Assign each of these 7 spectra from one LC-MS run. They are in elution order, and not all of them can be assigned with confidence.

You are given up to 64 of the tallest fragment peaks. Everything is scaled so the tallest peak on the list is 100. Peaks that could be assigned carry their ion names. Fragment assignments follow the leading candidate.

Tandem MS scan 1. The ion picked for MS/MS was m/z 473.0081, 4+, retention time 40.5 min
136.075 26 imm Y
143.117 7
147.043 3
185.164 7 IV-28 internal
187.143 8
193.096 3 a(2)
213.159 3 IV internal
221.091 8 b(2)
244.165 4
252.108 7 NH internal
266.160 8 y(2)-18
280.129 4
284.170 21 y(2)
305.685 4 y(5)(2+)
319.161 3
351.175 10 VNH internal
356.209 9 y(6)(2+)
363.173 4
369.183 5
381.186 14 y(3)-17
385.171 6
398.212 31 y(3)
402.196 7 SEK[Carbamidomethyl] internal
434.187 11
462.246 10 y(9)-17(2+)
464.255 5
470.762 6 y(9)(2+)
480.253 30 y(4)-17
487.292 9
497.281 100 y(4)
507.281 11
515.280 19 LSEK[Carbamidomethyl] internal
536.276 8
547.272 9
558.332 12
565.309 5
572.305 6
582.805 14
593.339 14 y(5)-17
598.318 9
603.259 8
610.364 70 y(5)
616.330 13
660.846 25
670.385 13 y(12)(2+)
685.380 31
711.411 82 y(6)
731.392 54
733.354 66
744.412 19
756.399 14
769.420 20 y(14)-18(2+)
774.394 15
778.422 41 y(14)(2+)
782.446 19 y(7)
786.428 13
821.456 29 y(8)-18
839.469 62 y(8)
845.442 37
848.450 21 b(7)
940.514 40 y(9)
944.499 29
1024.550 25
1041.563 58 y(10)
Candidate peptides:
  YGLSEK[Carbamidomethyl]ITTGATIVNHK: moderate

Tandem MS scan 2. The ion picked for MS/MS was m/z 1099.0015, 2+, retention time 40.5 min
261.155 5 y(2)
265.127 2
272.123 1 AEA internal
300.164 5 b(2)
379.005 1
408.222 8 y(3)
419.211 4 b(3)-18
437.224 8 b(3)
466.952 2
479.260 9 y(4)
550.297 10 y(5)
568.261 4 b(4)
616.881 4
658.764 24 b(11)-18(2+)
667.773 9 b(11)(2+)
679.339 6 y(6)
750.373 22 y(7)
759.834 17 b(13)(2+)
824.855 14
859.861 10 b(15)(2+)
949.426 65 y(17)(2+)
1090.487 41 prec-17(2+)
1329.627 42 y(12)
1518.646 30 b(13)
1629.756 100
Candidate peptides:
  NK[Carbamidomethyl]HMNADTDYSIAEAAFNK: low
  [Carbamidomethyl]-NKHMNADTDYSIAEAAFNK: very low

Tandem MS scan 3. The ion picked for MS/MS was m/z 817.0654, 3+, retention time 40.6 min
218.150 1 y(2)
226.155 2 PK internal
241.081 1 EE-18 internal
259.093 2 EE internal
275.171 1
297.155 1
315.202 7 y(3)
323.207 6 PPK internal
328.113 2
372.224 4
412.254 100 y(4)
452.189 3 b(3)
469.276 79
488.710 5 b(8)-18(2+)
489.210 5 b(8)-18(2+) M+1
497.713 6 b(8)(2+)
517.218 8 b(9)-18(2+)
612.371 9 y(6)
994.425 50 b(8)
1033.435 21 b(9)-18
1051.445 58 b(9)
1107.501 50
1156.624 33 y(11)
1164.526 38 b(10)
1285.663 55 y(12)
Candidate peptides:
  [Carbamidomethyl]-QEHPESQTGIEESTNLSLPPKA: very low
  QEH[Carbamidomethyl]PESQTGIEESTNLSLPPKA: very low

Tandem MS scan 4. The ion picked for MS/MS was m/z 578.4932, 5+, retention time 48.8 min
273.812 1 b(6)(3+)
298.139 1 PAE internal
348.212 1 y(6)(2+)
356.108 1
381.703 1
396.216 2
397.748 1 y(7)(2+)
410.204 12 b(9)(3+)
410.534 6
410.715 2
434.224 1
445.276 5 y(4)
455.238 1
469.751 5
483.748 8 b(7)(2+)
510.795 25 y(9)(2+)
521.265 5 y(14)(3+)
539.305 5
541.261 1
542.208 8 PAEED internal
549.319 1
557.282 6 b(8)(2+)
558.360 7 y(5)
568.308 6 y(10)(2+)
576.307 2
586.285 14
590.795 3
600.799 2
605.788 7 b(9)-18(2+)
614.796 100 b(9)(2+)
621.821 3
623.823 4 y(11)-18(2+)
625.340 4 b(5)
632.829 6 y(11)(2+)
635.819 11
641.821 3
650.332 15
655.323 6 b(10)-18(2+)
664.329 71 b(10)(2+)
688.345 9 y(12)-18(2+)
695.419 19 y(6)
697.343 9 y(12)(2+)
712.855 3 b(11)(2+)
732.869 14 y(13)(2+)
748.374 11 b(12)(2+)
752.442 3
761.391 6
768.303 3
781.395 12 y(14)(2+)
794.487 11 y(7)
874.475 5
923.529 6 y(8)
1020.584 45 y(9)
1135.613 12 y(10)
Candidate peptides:
  RKPQDH[Carbamidomethyl]FFDVPAEEDPEVHLGQLK: low
  RKPQDHFFD[Carbamidomethyl]VPAEEDPEVHLGQLK: very low
  RK[Carbamidomethyl]PQDHFFDVPAEEDPEVHLGQLK: very low

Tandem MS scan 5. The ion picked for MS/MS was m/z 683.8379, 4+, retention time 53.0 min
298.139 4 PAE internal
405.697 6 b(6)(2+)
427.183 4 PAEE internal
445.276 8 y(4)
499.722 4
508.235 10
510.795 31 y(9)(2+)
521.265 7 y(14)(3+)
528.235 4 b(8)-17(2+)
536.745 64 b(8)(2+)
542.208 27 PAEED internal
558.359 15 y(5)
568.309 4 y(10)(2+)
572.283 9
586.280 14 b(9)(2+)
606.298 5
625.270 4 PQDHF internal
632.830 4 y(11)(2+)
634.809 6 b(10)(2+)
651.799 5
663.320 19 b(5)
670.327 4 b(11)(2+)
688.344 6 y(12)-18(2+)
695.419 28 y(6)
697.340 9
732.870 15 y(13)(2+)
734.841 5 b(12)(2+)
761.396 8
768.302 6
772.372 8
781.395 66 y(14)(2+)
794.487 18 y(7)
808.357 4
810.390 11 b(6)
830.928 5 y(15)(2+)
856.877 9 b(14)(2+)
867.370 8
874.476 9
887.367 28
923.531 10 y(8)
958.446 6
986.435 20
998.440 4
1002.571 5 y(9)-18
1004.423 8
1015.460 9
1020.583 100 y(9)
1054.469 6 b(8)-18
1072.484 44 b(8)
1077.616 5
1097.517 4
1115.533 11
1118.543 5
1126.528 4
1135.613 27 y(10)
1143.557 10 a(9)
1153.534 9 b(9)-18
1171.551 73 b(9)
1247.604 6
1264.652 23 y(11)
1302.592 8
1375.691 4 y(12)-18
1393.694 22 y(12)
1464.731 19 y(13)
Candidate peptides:
  [Carbamidomethyl]-KPQDHFFDVPAEEDPEVHLGQLK: very low
  K[Carbamidomethyl]PQDHFFDVPAEEDPEVHLGQLK: very low
  KPQDH[Carbamidomethyl]FFDVPAEEDPEVHLGQLK: very low
  KPQD[Carbamidomethyl]HFFDVPAEEDPEVHLGQLK: very low

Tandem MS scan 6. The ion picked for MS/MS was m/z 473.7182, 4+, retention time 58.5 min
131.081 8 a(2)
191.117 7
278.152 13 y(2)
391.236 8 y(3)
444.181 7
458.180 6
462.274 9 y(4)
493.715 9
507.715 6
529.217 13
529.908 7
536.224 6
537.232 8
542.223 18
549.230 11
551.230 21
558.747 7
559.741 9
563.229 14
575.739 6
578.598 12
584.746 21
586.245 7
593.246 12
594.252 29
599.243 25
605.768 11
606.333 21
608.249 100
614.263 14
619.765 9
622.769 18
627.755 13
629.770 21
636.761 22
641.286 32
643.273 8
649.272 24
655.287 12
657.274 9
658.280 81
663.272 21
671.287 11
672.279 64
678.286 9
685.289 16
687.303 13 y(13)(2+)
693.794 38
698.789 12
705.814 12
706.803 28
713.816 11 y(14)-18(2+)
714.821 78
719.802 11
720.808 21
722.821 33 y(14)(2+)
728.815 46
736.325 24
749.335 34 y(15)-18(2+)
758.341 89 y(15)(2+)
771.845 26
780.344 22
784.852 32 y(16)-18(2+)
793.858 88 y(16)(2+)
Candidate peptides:
  SAFAAAEQTVSNAGSAIMK and a calcium ion in place of two protons (+37.947 Da), position not fixed by the fragments: low

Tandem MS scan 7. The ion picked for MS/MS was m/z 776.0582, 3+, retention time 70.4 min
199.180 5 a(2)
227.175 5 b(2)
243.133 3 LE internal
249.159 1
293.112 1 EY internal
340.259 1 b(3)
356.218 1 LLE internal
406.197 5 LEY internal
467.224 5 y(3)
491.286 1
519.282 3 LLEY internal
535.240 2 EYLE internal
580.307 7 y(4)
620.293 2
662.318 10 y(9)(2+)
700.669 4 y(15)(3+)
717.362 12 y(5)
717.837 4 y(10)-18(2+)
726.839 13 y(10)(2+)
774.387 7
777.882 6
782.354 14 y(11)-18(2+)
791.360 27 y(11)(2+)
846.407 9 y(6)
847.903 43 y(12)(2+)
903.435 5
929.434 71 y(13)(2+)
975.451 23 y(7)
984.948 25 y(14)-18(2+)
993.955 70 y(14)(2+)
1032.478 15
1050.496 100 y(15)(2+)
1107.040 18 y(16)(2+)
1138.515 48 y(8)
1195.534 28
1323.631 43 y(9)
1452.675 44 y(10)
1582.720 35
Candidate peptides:
  LLLEYLEEK[Carbamidomethyl]YEEHLYER: low
  LLLEYLEEKYEEH[Carbamidomethyl]LYER: very low

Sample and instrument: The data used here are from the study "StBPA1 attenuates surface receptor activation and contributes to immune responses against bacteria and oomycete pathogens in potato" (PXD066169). The sample was obtained from Solanum tuberosum. GST-StBPA incubated with MBP-StBAK1 kinase domain (30°C, 40 min); FASP digestion with DTT/IAM and trypsin; nanoAcquity nanoLC on a C18 column with a 65 min gradient; Q Exactive, data-dependent top-10 MS/MS. Experimental condition: material: recombinant protein (GST-StBPA) in vitro kinase reaction; treatment: MBP-StBAK1 kinase domain. The sample was digested using trypsin. The mass spectrometer was Q Exactive.